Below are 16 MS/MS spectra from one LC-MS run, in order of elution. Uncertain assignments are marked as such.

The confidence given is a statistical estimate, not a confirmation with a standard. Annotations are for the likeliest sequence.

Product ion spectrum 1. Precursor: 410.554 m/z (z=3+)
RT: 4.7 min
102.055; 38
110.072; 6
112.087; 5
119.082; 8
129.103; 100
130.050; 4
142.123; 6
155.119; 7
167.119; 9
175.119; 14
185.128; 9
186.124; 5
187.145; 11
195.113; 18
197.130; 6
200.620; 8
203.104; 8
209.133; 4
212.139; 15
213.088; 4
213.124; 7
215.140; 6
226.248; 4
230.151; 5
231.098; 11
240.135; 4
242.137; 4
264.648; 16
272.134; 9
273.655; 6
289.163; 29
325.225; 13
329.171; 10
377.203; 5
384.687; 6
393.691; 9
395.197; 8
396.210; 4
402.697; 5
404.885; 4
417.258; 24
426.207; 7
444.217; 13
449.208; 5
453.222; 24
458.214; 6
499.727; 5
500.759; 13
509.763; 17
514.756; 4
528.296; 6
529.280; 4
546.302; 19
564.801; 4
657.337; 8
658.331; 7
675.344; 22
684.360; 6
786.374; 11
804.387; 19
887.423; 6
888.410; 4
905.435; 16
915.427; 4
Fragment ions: none
Assignment: no reliable match
Precursor neutral mass: 1228.640 Da

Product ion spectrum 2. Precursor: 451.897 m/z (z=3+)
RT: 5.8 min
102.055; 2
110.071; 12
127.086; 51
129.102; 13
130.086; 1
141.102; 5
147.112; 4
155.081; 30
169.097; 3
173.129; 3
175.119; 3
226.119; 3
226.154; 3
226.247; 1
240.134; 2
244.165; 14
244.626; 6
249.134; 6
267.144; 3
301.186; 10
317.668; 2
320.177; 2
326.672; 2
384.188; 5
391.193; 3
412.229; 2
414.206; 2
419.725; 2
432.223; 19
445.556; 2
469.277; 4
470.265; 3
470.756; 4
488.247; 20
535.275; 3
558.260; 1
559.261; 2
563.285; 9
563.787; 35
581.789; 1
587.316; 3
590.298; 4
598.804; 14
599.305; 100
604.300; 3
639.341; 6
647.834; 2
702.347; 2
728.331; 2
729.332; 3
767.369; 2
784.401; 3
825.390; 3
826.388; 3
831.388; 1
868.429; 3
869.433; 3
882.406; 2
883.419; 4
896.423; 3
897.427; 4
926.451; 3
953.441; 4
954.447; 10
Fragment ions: 175.119 [y1]; 391.193 [y3]; 488.247 [y4]; 244.626 [y4(2+)]; 587.316 [y5]; 702.347 [y6]; 831.388 [y7]; 267.144 [b2]; 326.672 [b5(2+)]; 767.369 [b6]; 384.188 [b6(2+)]; 249.134 [b2-H2O]; 317.668 [b5-H2O(2+)]; 102.055 [E immonium]; 110.071 [H immonium]
Assignment: H(ox)IQKEDVPSER, probability 70%
Precursor neutral mass: 1352.669 Da

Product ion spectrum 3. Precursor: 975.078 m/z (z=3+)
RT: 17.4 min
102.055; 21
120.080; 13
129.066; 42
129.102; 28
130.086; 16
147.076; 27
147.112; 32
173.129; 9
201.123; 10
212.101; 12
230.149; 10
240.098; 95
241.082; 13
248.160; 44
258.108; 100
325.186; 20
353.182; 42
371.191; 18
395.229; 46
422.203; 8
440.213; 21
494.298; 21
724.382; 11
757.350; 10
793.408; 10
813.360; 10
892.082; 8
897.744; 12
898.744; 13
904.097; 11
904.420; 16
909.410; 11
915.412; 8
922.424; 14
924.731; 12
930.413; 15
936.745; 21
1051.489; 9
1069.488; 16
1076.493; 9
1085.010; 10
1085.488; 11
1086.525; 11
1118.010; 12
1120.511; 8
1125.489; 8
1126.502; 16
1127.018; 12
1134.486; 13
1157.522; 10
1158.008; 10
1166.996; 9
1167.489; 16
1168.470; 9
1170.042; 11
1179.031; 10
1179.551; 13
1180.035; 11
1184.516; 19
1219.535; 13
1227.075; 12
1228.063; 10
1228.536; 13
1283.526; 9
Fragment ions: 147.112 [y1]; 248.160 [y2]; 395.229 [y3]; 494.298 [y4]; 724.382 [y6]; 258.108 [b2]; 371.191 [b3]; 129.102 [y1-H2O]; 130.086 [y1-NH3]; 230.149 [y2-H2O]; 793.408 [y7-H3PO4]; 1069.488 [y9-H3PO4]; 1184.516 [y10-H3PO4]; 240.098 [b2-H2O]; 241.082 [b2-NH3]; 353.182 [b3-H2O]; 440.213 [b4-H2O]; 102.055 [a1]; 173.129 [int LS-CO]; 201.123 [int LS]; 120.080 [F immonium]
Assignment: EQLSTSEENS(ph)KKTVDM(ox)ES(ph)TEVFTK, probability 40%; alternatively EQLSTSEENSKKT(ph)VDM(ox)ES(ph)TEVFTK, probability 25%; alternatively EQLSTS(ph)EENSKKTVDM(ox)ES(ph)TEVFTK, probability 10%
The site of the modification is ambiguous.
Precursor neutral mass: 2922.212 Da

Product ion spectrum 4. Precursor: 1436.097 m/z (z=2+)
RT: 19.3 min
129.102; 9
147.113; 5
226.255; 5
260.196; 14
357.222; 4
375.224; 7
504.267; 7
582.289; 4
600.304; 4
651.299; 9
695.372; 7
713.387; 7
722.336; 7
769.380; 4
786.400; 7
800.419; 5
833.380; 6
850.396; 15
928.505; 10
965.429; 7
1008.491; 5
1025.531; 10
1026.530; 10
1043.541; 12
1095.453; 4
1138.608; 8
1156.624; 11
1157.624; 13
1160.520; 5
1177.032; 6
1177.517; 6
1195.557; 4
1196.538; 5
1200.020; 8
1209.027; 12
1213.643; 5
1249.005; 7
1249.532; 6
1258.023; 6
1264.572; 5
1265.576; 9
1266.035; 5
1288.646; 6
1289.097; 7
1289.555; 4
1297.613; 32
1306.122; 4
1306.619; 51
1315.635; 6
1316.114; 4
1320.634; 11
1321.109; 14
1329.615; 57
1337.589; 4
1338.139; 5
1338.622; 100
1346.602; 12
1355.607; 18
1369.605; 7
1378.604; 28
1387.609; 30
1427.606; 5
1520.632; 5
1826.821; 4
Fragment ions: 147.113 [y1]; 260.196 [y2]; 375.224 [y3]; 504.267 [y4]; 651.299 [y5]; 722.336 [y6]; 850.396 [y7]; 965.429 [y8]; 600.304 [b5]; 713.387 [b6]; 800.419 [b7]; 928.505 [b8]; 1043.541 [b9]; 1156.624 [b10]; 1213.643 [b11]; 1249.005 [b21(2+)]; 129.102 [y1-H2O]; 786.400 [y7-CH4SO]; 833.380 [y7-NH3]; 1177.517 [y10-H3PO4]; 1209.027 [y21-H3PO4(2+)]; 582.289 [b5-H2O]; 695.372 [b6-H2O]; 1025.531 [b9-H2O]; 1026.530 [b9-NH3]; 1138.608 [b10-H2O]; 1200.020 [b21-H3PO4(2+)]; 1427.606 [precursor-NH3(2+)]; 1157.624 [b10 isotope]
Assignment: EKVNELSKDIGSES(ph)T(ph)EDQAM(ox)EDIK, probability 35%; alternatively EKVNELSKDIGS(ph)EST(ph)EDQAM(ox)EDIK, probability 30%; alternatively EKVNELSKDIGS(ph)ES(ph)TEDQAM(ox)EDIK, probability 30%
The site of the modification is ambiguous.
Protein match: Alpha-S1-casein (CSN1S1, P02662)
Organism: Bos taurus
Precursor neutral mass: 2870.179 Da

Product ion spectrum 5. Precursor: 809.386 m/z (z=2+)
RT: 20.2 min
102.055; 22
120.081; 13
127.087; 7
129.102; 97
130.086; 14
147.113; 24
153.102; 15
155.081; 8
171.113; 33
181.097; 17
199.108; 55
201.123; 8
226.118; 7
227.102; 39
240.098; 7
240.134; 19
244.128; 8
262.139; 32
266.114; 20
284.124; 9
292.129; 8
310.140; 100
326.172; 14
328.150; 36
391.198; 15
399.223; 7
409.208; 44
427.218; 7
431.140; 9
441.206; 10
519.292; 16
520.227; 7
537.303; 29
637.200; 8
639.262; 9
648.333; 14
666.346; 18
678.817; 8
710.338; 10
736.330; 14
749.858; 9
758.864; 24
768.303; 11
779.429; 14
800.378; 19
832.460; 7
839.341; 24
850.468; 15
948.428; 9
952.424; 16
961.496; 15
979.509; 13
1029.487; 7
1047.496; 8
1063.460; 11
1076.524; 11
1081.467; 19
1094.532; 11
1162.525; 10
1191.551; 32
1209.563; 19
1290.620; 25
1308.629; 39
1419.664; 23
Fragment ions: 147.113 [y1]; 262.139 [y2]; 409.208 [y3]; 537.303 [y4]; 666.346 [y5]; 779.429 [y6]; 850.468 [y7]; 979.509 [y8]; 1094.532 [y9]; 1191.551 [y10]; 1290.620 [y11]; 1419.664 [y12]; 710.338 [y12(2+)]; 758.864 [y13(2+)]; 199.108 [b2]; 328.150 [b3]; 427.218 [b4]; 639.262 [b6]; 768.303 [b7]; 839.341 [b8]; 952.424 [b9]; 1081.467 [b10]; 1209.563 [b11]; 678.817 [b12(2+)]; 736.330 [b13(2+)]; 129.102 [y1-H2O]; 130.086 [y1-NH3]; 244.128 [y2-H2O]; 391.198 [y3-H2O]; 519.292 [y4-H2O]; 648.333 [y5-H2O]; 832.460 [y7-H2O]; 961.496 [y8-H2O]; 1076.524 [y9-H2O]; 749.858 [y13-H2O(2+)]; 181.097 [b2-H2O]; 310.140 [b3-H2O]; 1063.460 [b10-H2O]; 171.113 [a2]; 399.223 [a4]; 800.378 [precursor-H2O(2+)]; 227.102 [int PE]; 326.172 [int PEV]; 102.055 [E immonium]; 120.081 [F immonium]
Assignment: TPEVD(-h2o)DEALEKFDK, probability 65%; alternatively TPEVDD(-h2o)EALEKFDK, probability 15%; alternatively TPE(-h2o)VDDEALEKFDK, probability 10%
The site of the modification is ambiguous.
Protein match: Beta-lactoglobulin (LGB, P02754)
Organism: Bos taurus
Precursor neutral mass: 1616.757 Da

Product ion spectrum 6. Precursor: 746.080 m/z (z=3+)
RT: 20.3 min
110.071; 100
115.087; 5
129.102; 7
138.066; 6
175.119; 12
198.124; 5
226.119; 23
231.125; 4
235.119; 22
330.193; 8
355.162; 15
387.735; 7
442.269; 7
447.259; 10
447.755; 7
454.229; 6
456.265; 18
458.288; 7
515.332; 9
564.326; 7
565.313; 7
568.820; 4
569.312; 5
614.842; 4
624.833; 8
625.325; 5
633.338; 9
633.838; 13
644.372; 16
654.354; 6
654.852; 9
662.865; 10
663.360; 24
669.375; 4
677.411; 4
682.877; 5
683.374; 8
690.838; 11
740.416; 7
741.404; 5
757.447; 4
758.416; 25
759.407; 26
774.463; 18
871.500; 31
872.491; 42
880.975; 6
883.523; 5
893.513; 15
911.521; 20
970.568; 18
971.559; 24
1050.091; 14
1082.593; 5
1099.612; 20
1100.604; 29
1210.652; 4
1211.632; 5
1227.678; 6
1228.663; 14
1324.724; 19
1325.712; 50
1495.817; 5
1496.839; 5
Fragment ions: 175.119 [y1]; 515.332 [y4]; 644.372 [y5]; 759.407 [y6]; 872.491 [y7]; 971.559 [y8]; 1100.604 [y9]; 1228.663 [y10]; 614.842 [y10(2+)]; 1325.712 [y11]; 663.360 [y11(2+)]; 1495.817 [y13]; 880.975 [y15(2+)]; 1050.091 [y18(2+)]; 235.119 [b2]; 741.404 [b6]; 911.521 [b8]; 456.265 [b8(2+)]; 568.820 [b10(2+)]; 633.338 [b11(2+)]; 682.877 [b12(2+)]; 1082.593 [y9-H2O]; 1210.652 [y10-H2O]; 1211.632 [y10-NH3]; 654.354 [y11-H2O(2+)]; 654.852 [y11-NH3(2+)]; 330.193 [b3-H2O]; 458.288 [b4-H2O]; 893.513 [b8-H2O]; 447.259 [b8-H2O(2+)]; 447.755 [b8-NH3(2+)]; 624.833 [b11-NH3(2+)]; 740.416 [precursor-NH3(3+)]; 198.124 [int PQ-CO]; 226.119 [int PQ]; 355.162 [int PQE]; 454.229 [int PQEV]; 110.071 [H immonium]; 633.838 [b11(2+) isotope]; 683.374 [b12(2+) isotope]
Assignment: HPIKHQGLPQEVLN(deam)ENLLR, probability 50%; alternatively HPIKHQGLPQ(deam)EVLNENLLR, probability 40%
The site of the modification is ambiguous.
Protein match: Alpha-S1-casein (CSN1S1, P02662)
Organism: Bos taurus
Precursor neutral mass: 2235.218 Da

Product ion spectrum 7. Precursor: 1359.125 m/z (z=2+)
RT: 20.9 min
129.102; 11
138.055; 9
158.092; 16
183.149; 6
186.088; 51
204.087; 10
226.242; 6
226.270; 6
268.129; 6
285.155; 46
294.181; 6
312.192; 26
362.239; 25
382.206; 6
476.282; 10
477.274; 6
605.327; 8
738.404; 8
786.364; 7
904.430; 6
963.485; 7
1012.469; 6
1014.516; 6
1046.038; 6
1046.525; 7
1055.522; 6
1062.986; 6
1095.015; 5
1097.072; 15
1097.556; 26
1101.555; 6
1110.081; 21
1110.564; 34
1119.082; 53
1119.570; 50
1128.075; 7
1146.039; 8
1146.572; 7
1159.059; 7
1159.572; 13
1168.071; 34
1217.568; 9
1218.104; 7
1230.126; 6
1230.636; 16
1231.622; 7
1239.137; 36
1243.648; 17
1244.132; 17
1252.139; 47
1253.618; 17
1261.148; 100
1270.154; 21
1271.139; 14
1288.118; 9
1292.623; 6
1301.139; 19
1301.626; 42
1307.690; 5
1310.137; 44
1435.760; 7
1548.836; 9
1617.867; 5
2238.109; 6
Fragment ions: 362.239 [y3]; 476.282 [y4]; 605.327 [y5]; 186.088 [b2]; 285.155 [b3]; 382.206 [b4]; 129.102 [y1-H2O]; 904.430 [y8-H2O]; 1012.469 [y17-H3PO4(2+)]; 1062.986 [y18-H3PO4(2+)]; 1168.071 [y20-H3PO4(2+)]; 268.129 [b3-NH3]; 477.274 [b5-H2O]; 158.092 [a2]; 1310.137 [precursor-H3PO4(2+)]; 294.181 [int PIT-H2O]; 312.192 [int PIT]
Assignment: NAVPITPT(ph)LN(deam)REQLS(ph)TSEENSKK, probability 60%; alternatively NAVPITPT(ph)LNREQ(deam)LS(ph)TSEENSKK, probability 25%
Protein match: Alpha-S2-casein (CSN1S2, P02663)
Organism: Bos taurus
Precursor neutral mass: 2716.235 Da

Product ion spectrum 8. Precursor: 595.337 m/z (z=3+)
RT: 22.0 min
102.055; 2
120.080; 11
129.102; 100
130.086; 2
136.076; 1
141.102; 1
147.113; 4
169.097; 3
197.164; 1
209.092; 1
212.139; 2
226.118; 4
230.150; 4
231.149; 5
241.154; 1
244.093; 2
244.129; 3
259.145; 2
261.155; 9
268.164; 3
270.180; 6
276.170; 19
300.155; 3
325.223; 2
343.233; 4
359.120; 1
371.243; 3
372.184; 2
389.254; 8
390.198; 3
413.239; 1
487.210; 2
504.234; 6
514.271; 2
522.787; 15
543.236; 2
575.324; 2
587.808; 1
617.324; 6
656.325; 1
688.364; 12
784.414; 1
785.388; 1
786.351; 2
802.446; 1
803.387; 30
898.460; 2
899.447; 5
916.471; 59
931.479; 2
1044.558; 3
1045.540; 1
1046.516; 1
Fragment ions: none
Assignment: no confident match
Precursor neutral mass: 1782.989 Da

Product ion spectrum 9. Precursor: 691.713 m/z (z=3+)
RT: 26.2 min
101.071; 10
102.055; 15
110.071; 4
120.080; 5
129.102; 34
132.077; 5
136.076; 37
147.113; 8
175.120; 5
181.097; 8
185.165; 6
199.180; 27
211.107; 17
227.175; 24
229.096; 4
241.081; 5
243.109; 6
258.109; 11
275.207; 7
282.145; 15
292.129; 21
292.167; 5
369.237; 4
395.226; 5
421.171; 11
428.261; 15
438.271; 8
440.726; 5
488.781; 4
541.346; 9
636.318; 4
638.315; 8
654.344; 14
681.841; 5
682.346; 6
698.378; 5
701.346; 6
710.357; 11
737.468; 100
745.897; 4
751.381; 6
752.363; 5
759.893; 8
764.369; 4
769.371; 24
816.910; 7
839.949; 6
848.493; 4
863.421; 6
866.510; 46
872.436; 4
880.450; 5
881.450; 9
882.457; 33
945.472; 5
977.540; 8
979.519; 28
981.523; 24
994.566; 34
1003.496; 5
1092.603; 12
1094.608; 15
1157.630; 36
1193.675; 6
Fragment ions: 147.113 [y1]; 275.207 [y2]; 438.271 [y3]; 654.344 [y5]; 769.371 [y6]; 882.457 [y7]; 981.523 [y8]; 1094.608 [y9]; 1193.675 [y10]; 839.949 [y14(2+)]; 211.107 [b2]; 282.145 [b3]; 395.226 [b4]; 638.315 [b6]; 752.363 [b7]; 880.450 [b8]; 440.726 [b8(2+)]; 979.519 [b9]; 1092.603 [b10]; 129.102 [y1-H2O]; 863.421 [b8-NH3]; 102.055 [E immonium]; 136.076 [Y immonium]
Assignment: ID(-h2o)ALNENKVLVLDTDYKK, probability 90%
Elemental formula: C93H153N23O30
Protein match: Beta-lactoglobulin (LGB, P02754)
Organism: Bos taurus
Precursor neutral mass: 2072.117 Da

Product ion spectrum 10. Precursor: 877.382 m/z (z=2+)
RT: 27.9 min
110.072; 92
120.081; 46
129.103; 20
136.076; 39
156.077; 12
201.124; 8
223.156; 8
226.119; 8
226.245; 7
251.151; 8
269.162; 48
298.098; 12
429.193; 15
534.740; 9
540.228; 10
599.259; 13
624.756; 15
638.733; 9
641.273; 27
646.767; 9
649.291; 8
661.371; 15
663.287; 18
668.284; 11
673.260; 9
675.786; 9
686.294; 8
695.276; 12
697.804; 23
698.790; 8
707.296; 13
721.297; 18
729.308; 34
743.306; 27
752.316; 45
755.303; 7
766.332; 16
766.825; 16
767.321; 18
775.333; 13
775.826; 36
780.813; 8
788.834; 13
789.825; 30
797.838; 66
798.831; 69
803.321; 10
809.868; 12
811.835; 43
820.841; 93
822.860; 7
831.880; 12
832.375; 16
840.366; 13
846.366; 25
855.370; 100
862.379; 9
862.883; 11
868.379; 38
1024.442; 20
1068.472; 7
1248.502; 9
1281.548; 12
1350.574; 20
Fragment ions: 269.162 [y2]; 429.193 [y3]; 686.294 [y5]; 646.767 [y10(2+)]; 820.841 [y13(2+)]; 201.124 [b2]; 1068.472 [b9]; 811.835 [b13(2+)]; 251.151 [y2-H2O]; 540.228 [y4-NH3]; 668.284 [y5-H2O]; 695.276 [y11-NH3(2+)]; 803.321 [b13-NH3(2+)]; 868.379 [precursor-H2O(2+)]; 110.072 [H immonium]; 120.081 [F immonium]
Assignment: LSFNPTQLEEQC(cam)HI + a calcium ion in place of two protons (+37.947 Da) (site open), probability 90%
Protein match: Beta-lactoglobulin (LGB, P02754)
Organism: Bos taurus
Precursor neutral mass: 1752.749 Da

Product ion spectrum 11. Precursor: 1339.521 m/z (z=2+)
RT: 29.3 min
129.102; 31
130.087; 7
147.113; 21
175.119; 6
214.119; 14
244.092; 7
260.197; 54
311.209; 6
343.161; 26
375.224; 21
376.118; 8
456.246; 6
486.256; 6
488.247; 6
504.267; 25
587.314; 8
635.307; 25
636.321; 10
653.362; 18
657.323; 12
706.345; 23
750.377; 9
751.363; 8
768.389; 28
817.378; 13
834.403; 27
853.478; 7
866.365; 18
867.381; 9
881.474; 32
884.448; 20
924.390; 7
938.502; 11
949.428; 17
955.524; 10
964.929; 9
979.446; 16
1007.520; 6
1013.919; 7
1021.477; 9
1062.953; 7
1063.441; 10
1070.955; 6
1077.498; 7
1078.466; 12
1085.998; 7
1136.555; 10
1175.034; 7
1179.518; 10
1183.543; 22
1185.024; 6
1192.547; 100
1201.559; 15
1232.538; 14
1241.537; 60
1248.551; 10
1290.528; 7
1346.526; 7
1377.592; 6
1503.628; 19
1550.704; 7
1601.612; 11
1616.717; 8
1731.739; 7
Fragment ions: 147.113 [y1]; 260.197 [y2]; 375.224 [y3]; 504.267 [y4]; 635.307 [y5]; 706.345 [y6]; 834.403 [y7]; 949.428 [y8]; 1078.466 [y9]; 1179.518 [y10]; 1346.526 [y11]; 214.119 [b2]; 343.161 [b3]; 456.246 [b4]; 866.365 [b7]; 979.446 [b8]; 129.102 [y1-H2O]; 130.087 [y1-NH3]; 486.256 [y4-H2O]; 817.378 [y7-NH3]; 1248.551 [y11-H3PO4]; 1377.592 [y12-H3PO4]; 1601.612 [y14-H3PO4]; 653.362 [b6-H3PO4]; 768.389 [b7-H3PO4]; 881.474 [b8-H3PO4]; 938.502 [b9-H3PO4]; 1290.528 [precursor-H3PO4(2+)]; 244.092 [int NE]; 376.118 [int MED]
Assignment: VNELS(ph)KDIGS(ph)ES(ph)TEDQAMEDIK, probability 95%
Elemental formula: C99H167N26O52P3S
Protein match: Alpha-S1-casein (CSN1S1, P02662)
Organism: Bos taurus
Precursor neutral mass: 2677.027 Da

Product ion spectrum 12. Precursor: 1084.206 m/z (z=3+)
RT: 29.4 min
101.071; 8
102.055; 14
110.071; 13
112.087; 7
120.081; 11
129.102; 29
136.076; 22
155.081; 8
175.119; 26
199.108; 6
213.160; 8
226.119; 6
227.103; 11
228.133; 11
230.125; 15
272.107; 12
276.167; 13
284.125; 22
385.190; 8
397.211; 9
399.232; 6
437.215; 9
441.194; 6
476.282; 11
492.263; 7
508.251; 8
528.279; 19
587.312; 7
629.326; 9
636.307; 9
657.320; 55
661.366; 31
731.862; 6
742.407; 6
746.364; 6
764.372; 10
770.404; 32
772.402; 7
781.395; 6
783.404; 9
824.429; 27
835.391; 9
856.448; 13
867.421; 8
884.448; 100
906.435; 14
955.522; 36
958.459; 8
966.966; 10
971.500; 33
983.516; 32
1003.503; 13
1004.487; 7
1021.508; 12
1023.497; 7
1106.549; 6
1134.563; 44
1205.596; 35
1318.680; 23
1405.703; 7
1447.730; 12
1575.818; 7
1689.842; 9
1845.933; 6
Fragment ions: none
Assignment: not identified
Precursor neutral mass: 3249.596 Da

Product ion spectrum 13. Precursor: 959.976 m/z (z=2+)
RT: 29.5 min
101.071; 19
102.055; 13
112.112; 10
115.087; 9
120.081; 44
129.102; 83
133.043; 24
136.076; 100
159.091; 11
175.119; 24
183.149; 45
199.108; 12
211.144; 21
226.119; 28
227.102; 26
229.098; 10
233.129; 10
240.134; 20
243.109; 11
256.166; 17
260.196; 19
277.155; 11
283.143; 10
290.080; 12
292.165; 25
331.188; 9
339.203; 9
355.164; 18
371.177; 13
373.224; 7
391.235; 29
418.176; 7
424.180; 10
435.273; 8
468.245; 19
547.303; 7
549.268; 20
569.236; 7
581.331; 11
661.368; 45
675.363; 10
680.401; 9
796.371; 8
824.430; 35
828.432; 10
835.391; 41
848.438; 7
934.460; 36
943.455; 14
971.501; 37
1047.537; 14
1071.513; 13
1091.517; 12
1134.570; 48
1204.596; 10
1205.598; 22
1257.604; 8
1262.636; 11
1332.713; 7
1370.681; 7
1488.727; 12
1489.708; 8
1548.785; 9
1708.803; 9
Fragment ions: 260.196 [y2]; 549.268 [y4]; 848.438 [y6]; 1091.517 [y8]; 1204.596 [y9]; 1332.713 [y10]; 1548.785 [y12]; 1708.803 [y13]; 211.144 [b2]; 371.177 [b3]; 828.432 [b7]; 943.455 [b8]; 1071.513 [b9]; 1257.604 [b10]; 1370.681 [b11]; 569.236 [b5-H2O]; 183.149 [a2]; 101.071 [Q immonium]; 102.055 [E immonium]; 133.043 [C(cam) immonium]; 159.091 [W immonium]
Assignment: (+26)-ALC(cam)SEKLDQWLC(cam)EKL, probability 80%
Precursor neutral mass: 1917.937 Da

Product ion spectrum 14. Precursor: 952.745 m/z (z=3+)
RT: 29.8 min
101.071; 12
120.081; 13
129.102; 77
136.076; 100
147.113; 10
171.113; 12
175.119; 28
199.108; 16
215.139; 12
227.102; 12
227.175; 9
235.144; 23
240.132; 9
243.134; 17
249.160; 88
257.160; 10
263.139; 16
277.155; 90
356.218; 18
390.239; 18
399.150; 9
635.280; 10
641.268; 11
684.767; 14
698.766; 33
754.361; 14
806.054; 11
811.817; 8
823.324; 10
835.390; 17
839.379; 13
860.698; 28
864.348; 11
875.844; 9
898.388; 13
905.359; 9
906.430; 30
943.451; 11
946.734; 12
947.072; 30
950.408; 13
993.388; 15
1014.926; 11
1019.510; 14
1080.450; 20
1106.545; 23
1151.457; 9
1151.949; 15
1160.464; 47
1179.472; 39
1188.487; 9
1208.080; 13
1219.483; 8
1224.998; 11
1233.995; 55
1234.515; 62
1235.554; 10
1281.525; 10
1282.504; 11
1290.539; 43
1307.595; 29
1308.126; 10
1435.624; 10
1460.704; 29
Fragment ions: 175.119 [y1]; 835.390 [y6]; 906.430 [y7]; 1019.510 [y8]; 1106.545 [y9]; 1460.704 [y12]; 950.408 [y16(2+)]; 1014.926 [y17(2+)]; 1080.450 [y18(2+)]; 1160.464 [y19(2+)]; 1233.995 [y20(2+)]; 1290.539 [y21(2+)]; 860.698 [y21(3+)]; 898.388 [y22(3+)]; 277.155 [b2]; 390.239 [b3]; 257.160 [y2-NH3]; 1151.457 [y19-H2O(2+)]; 1151.949 [y19-NH3(2+)]; 1224.998 [y20-H2O(2+)]; 1281.525 [y21-H2O(2+)]; 249.160 [a2]; 946.734 [precursor-H2O(3+)]; 947.072 [precursor-NH3(3+)]; 199.108 [int PE-CO]; 227.102 [int PE]; 227.175 [int LL]; 101.071 [Q immonium]; 120.081 [F immonium]; 136.076 [Y immonium]
Assignment: YLLFC(cam)MENSAEPEQSLAC(cam)QC(cam)LVR and a potassium ion in place of a proton (+37.956 Da), position not fixed by the fragments, probability 90%
Protein match: Beta-lactoglobulin (LGB, P02754)
Organism: Bos taurus
Precursor neutral mass: 2855.213 Da

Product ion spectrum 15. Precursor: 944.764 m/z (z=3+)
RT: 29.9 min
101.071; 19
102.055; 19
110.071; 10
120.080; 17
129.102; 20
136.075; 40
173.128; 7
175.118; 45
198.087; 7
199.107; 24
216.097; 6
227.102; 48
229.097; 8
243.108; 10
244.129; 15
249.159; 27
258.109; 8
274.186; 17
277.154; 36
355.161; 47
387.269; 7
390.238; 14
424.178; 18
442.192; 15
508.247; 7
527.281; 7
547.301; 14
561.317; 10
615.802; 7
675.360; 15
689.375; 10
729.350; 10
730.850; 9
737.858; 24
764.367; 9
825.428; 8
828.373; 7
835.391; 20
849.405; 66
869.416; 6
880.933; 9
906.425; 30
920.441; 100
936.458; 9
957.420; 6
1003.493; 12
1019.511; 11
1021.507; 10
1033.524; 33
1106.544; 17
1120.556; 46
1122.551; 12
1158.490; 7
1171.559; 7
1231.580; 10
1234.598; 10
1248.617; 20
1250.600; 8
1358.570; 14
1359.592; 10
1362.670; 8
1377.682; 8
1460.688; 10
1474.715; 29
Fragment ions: 175.118 [y1]; 274.186 [y2]; 387.269 [y3]; 547.301 [y4]; 675.360 [y5]; 849.405 [y6]; 920.441 [y7]; 1033.524 [y8]; 1120.556 [y9]; 1248.617 [y10]; 1474.715 [y12]; 737.858 [y12(2+)]; 277.154 [b2]; 390.238 [b3]; 828.373 [b6]; 957.420 [b7]; 1158.490 [b9]; 1358.570 [b11]; 1231.580 [y10-NH3]; 615.802 [y10-H2O(2+)]; 729.350 [y12-NH3(2+)]; 249.159 [a2]; 198.087 [int QS-H2O]; 199.107 [int EP-CO]; 216.097 [int QS]; 227.102 [int EP]; 258.109 [int EQ]; 355.161 [int PEQ]; 442.192 [int PEQS]; 101.071 [Q immonium]; 102.055 [E immonium]; 120.080 [F immonium]; 136.075 [Y immonium]
Assignment: YLLFC(cam)MENSAEPEQSLAC(pam)QC(cam)LVR, probability 90%
Elemental formula: C120H190N32O39S4
Protein match: Beta-lactoglobulin (LGB, P02754)
Organism: Bos taurus
Precursor neutral mass: 2831.270 Da

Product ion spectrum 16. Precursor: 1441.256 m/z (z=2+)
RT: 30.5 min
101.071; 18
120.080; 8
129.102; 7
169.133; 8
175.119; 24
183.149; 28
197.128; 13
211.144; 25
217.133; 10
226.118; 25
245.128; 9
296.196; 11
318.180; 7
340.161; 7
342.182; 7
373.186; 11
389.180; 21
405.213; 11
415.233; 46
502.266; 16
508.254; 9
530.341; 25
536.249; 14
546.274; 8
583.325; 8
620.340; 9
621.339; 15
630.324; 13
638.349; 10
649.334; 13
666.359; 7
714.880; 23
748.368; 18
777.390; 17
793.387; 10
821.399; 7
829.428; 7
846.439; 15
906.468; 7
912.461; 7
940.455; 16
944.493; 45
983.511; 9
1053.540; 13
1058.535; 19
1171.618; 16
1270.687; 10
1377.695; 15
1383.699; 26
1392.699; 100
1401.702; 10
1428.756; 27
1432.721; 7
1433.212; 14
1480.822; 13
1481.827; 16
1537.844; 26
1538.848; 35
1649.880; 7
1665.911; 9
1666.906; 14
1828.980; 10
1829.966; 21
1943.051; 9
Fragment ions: 175.119 [y1]; 530.341 [y4]; 944.493 [y7]; 1058.535 [y8]; 1171.618 [y9]; 1270.687 [y10]; 1480.822 [y12]; 1537.844 [y13]; 1665.911 [y14]; 1828.980 [y15]; 245.128 [b2]; 373.186 [b3]; 536.249 [b4]; 649.334 [b5]; 777.390 [b6]; 940.455 [b7]; 1053.540 [b8]; 829.428 [y6-H2O]; 906.468 [y15-NH3(2+)]; 217.133 [a2]; 508.254 [a4]; 621.339 [a5]; 912.461 [a7]; 389.180 [int PQY]; 405.213 [int QYL]; 502.266 [int PQYL]; 630.324 [int PQYLQ]; 793.387 [int PQYLQY]; 101.071 [Q immonium]; 120.080 [F immonium]; 1481.827 [y12 isotope]; 1538.848 [y13 isotope]; 1666.906 [y14 isotope]
Assignment: FPQYLQYLYQGPIVLNPW(ox)DQVKR, probability 40%; alternatively FPQYLQYLYQGPIVLNP(ox)WDQVKR, probability 30%
The site of the modification is ambiguous.
Precursor neutral mass: 2880.497 Da

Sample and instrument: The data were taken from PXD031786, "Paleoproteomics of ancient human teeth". The specimen is from Homo sapiens. Sample conditions: material: ancient tooth. The digest was prepared with trypsin. The peptides were measured on Orbitrap Exploris 480.